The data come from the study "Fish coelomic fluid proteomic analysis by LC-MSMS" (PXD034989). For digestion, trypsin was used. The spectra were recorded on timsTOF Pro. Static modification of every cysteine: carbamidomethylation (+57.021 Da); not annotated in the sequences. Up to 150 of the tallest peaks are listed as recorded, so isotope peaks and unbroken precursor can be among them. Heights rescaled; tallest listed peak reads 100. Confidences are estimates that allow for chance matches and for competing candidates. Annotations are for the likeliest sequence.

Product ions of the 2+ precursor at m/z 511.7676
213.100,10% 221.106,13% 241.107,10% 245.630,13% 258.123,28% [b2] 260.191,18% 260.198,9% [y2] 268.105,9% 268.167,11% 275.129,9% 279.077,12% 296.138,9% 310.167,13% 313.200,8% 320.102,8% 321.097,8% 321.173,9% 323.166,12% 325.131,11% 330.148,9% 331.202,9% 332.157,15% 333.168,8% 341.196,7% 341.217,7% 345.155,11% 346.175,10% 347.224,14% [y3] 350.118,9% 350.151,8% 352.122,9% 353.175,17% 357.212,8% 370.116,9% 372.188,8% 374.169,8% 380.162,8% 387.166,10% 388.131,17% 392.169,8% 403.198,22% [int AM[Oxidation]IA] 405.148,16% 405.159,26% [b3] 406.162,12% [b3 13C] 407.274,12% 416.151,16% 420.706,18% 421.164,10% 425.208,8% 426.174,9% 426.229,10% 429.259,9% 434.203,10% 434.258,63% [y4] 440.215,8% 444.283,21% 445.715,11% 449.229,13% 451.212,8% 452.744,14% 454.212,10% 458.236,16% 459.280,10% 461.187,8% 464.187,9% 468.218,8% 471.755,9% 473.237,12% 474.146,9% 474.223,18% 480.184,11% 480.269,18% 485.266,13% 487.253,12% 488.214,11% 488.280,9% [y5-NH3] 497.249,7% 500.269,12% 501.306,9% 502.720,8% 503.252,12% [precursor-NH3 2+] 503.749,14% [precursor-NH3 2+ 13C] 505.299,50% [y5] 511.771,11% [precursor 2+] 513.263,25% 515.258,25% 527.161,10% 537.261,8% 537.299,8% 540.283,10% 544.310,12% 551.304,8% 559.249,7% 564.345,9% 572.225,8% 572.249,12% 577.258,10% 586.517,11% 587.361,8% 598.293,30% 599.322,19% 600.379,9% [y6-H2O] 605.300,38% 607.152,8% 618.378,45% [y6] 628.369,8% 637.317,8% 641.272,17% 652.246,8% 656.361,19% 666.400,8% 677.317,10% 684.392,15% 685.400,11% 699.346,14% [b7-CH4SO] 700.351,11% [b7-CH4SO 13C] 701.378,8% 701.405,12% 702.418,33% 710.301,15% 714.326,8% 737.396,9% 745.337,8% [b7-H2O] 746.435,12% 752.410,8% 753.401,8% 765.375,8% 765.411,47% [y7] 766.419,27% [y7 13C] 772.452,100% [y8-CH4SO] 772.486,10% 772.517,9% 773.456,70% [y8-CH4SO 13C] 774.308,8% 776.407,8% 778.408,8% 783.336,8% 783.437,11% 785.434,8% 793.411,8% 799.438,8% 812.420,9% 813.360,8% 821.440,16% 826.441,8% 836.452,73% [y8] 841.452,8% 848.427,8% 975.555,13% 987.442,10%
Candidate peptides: {"WAM[Oxidation]IASSLK": "near certain"}
Molecular formula: C46H75N11O13S
Precursor mass error: -5.9 ppm
Explained intensity: 32%
Cleavages seen: 7 of 8
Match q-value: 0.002
Source protein: Apolipoprotein M (A0A8D0AQM8)
Neutral mass: 1021.521 Da